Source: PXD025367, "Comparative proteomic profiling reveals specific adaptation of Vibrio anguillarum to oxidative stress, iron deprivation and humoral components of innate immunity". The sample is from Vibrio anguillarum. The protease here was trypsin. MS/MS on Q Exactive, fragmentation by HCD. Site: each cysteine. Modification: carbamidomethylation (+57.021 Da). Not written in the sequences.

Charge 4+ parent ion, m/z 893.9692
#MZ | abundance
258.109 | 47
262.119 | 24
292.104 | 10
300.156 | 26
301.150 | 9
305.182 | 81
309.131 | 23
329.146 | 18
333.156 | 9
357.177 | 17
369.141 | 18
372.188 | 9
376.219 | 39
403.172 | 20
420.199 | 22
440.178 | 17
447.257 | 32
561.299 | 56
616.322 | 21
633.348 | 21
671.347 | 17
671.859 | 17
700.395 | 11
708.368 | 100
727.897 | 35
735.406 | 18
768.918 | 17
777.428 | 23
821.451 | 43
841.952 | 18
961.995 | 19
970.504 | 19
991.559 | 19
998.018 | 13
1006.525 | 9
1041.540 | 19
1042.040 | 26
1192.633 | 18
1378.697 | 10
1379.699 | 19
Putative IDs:
1. (carb)-HQKPVPALGQQGGIVEQEAAIDASNVAIFNAATGK - 80%
Fragment annotation:
258.109 → int(EQ)
262.119 → int(FN)
292.104 → b2-NH3
300.156 → int(AID)
301.150 → int(SNV)
305.182 → y3
309.131 → b2
329.146 → int(QEA)
333.156 → int(FNA)
357.177 → int(VEQ)
372.188 → int(ASNV)
376.219 → y4
420.199 → b3-NH3
447.257 → y5
561.299 → y6
616.322 → b5-NH3
633.348 → b5
708.368 → y7
727.897 → b14 2+
768.918 → b15-NH3 2+
777.428 → b15 2+
821.451 → y8
841.952 → b16 2+
961.995 → b18-NH3 2+
970.504 → b18 2+
991.559 → y10
1041.540 → b20 2+
1042.040 → b20 2+ isotope
1192.633 → y12
1378.697 → y14